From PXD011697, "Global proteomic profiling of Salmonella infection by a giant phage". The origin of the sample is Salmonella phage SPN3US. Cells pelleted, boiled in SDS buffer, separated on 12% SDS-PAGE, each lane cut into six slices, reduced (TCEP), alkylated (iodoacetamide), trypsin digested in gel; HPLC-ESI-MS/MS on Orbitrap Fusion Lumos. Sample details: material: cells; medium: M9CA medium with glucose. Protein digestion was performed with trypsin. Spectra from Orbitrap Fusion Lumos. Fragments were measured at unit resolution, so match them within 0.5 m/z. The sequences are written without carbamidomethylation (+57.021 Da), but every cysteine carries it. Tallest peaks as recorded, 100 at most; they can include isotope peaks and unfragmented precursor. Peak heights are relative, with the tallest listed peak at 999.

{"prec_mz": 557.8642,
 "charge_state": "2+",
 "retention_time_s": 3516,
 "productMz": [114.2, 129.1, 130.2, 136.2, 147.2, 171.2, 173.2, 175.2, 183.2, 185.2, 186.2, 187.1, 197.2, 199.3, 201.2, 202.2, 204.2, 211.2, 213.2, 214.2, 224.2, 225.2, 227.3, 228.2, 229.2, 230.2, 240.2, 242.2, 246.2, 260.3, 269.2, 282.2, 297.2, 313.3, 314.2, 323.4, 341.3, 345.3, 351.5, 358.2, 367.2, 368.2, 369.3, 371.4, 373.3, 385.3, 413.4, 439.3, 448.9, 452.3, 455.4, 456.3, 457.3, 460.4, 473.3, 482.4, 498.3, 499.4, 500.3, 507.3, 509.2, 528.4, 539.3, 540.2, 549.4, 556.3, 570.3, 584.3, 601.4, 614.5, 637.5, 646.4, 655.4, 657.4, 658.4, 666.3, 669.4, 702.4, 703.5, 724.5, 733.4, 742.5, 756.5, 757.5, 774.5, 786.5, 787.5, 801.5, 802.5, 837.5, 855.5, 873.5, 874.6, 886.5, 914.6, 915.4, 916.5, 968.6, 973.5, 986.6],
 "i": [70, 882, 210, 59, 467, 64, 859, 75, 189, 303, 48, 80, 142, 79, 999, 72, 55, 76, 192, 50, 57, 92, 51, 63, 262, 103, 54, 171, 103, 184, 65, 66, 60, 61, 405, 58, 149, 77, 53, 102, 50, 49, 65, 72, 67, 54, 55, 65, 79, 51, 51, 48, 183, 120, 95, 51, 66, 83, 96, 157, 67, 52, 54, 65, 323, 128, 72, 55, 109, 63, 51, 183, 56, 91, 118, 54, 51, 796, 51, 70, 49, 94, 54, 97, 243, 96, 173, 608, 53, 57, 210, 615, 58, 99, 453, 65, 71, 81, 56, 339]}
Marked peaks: 147.2 [y1]; 260.3 [y2]; 373.3 [y3]; 460.4 [y4]; 646.4 [y6]; 774.5 [y7]; 873.5 [y8]; 986.6 [y9]; 242.2 [b2]; 341.3 [b3]; 655.4 [b6]; 742.5 [b7]; 855.5 [b8]; 968.6 [b9]; 129.1 [y1-H2O]; 756.5 [y7-H2O]; 757.5 [y7-NH3]; 224.2 [b2-H2O]; 225.2 [b2-NH3]; 452.3 [b4-NH3]; 539.3 [b5-NH3]; 724.5 [b7-H2O]; 837.5 [b8-H2O]; 313.3 [a3]; 528.4 [a5]; 874.6 [y8 13C]
Rank 1: KLVQSVSLLK
Est. probability: 0.99
Mods: none; Elemental formula: C51H95N13O14; Calculated mass: 1113.7121 Da; Bonds covered: 8 of 9; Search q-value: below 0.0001; Precursor neutral mass: 1113.714 Da